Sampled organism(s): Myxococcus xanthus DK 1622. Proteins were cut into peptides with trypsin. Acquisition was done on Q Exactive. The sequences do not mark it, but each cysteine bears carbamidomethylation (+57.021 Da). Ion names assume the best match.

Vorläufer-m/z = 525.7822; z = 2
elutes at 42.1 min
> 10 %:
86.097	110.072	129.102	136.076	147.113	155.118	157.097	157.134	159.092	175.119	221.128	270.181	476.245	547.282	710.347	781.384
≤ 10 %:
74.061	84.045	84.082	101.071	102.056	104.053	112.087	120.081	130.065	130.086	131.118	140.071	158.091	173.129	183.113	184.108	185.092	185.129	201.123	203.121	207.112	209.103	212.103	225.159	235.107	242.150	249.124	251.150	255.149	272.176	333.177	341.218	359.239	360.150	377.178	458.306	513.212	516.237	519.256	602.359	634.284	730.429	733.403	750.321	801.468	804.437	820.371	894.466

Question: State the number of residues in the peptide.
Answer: Peptide length = 10 residues.

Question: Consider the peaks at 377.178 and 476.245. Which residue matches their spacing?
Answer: The interval measures 99.067 and matches valine (V), residue mass 99.068.

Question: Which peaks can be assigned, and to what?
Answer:
  175.119 y1+ +R
  377.178 y3+ +SD
  476.245 y4+ +V
  547.282 y5+ +A
  710.347 y6+ +Y
  781.384 y7+ +A
  894.466 y8+ +L
  157.097 b2+ +GV
  270.181 b3+ +L
  341.218 b4+ +A
  158.091 y1-NH3+
  360.150 y3-NH3+
  129.102 a2+
  157.134 int. LA-CO
  185.129 int. LA
  207.112 int. AY-CO
  235.107 int. AY
  86.097 Imm-L/I
  112.087 Imm-R-NH3
  136.076 Imm-Y

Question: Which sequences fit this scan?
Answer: GVLAYAVSDR
ID confidence: 99%